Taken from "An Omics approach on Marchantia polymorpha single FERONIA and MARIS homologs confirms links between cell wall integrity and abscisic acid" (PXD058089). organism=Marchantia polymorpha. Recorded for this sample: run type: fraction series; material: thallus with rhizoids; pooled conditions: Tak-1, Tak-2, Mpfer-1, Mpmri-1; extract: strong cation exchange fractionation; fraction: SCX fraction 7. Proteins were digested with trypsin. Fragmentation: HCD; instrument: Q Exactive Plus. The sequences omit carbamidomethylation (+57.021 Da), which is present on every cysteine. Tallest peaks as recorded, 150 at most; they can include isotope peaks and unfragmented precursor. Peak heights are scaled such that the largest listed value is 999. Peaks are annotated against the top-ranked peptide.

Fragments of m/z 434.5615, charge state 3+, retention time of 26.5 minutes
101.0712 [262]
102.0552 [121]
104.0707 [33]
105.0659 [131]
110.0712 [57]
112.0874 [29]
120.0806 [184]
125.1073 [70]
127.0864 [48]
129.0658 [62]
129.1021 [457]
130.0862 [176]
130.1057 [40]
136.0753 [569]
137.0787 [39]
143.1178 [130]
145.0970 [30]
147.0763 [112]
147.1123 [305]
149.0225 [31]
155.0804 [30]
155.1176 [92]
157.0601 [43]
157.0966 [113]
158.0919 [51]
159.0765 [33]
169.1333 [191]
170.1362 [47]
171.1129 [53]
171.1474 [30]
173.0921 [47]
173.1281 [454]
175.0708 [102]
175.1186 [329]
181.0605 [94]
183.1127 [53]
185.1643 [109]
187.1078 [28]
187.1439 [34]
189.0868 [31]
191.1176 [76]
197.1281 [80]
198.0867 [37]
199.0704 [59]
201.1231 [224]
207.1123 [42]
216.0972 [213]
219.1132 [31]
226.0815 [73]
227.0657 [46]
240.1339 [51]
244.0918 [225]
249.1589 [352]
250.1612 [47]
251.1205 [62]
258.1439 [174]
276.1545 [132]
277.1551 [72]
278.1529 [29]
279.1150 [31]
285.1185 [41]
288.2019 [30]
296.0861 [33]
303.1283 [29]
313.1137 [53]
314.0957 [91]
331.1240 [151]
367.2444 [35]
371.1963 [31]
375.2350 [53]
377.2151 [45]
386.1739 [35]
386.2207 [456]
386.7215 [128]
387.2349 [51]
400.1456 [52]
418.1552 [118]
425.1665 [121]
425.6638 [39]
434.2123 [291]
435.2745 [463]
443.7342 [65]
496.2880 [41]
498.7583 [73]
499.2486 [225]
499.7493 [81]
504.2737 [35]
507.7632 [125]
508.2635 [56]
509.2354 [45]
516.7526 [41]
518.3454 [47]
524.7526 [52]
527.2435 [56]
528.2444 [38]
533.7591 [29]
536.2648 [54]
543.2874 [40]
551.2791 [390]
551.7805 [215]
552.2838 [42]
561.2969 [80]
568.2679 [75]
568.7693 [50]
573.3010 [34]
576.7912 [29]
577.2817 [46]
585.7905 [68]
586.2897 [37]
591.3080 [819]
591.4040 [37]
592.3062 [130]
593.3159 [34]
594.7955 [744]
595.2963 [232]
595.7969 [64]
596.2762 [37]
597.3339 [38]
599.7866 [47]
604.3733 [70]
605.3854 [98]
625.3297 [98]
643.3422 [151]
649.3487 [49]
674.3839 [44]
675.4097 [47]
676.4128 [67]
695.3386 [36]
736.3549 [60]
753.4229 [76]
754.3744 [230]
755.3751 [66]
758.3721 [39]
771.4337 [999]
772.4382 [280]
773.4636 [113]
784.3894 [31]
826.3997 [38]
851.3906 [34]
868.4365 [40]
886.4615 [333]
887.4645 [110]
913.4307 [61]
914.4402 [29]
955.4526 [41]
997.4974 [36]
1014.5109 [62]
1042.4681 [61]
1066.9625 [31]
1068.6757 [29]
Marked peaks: y1 (147.1123) | y2 (276.1545) | y4 (561.2969) | y5 (674.3839) | y6 (771.4337) | y6^2 (386.2207) | y7 (886.4615) | y7^2 (443.7342) | y8 (1014.5109) | y8^2 (507.7632) | y9^2 (551.2791) | y10^2 (594.7955) | b2 (201.1231) | y1-H2O (129.1021) | y1-NH3 (130.0862) | y2-H2O (258.1439) | y4-H2O (543.2874) | y6-H2O (753.4229) | y6-H2O^2 (377.2151) | y8-NH3 (997.4974) | y8-H2O^2 (498.7583) | y8-NH3^2 (499.2486) | y10-H2O^2 (585.7905) | b2-H2O (183.1127) | a2 (173.1281) | internal SSQ-H2O (285.1185) | internal SSQ (303.1283) | internal SQD-H2O (313.1137) | internal SQD (331.1240) | internal PIR (367.2444) | internal SSQD (418.1552) | internal PIRE (496.2880) | internal PIREE (625.3297) | imm. Q (101.0712) | imm. E (102.0552) | imm. R-NH3 (112.0874) | y1-H2O+i (130.1057) | y6^2+i (386.7215) | y8-NH3^2+i (499.7493) | y8^2+i (508.2635) | y9^2+i (551.7805) | y9^2+2i (552.2838) | y10-H2O^2+i (586.2897) | y10^2+i (595.2963) | y10^2+2i (595.7969) | y6+i (772.4382) | y7+i (887.4645)
Ranking:
1. LSSQDPIREEK (prob. 0.99)
Elemental formula: C54H92N16O21 | Calculated mass: 1300.6623 Da | Precursor error: +0.3 ppm | Protein: Carbohydrate binding module family 25 domain-containing protein (Mp_1g26860, A0AAF6AUN7) | Protein positions: 326-336 | Observed mass: 1300.663 Da | Residues the ladder does not order: R8-E9
Another precursor seems to contribute: PVENSPASTLKR [z=3] - y1 (175.1186) | b2 (197.1281) | b5 (527.2435) | y5 (604.3733) | y6 (675.4097) | b7 (695.3386)